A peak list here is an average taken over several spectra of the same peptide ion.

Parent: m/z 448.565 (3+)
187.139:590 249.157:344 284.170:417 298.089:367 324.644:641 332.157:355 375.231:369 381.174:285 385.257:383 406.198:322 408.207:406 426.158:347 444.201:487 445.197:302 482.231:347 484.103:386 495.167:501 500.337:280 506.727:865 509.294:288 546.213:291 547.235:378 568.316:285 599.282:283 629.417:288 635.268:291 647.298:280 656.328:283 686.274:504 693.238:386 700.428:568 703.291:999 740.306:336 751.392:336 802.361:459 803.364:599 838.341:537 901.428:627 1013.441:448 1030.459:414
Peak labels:
- a_2, 187.139
- y_2, 284.170
- y_3, 444.201
- y_3 isotope, 445.197
- y_8-H2O++, 506.727
- b_10++, 599.282
- y_5-NH3, 686.274
- y_5, 703.291
- y_6, 802.361
- y_7, 901.428
- y_8-NH3, 1013.441
- y_8, 1030.459
Top candidate: TIVEVVQMC[Carbamidomethyl]HK
Assignment confidence: high, 99%
Monoisotopic mass: 1342.6737 Da | Explained intensity: 38% | Cleavages seen: 7 of 10

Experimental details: Species sampled: Zea mays. Fragmentation used: CID.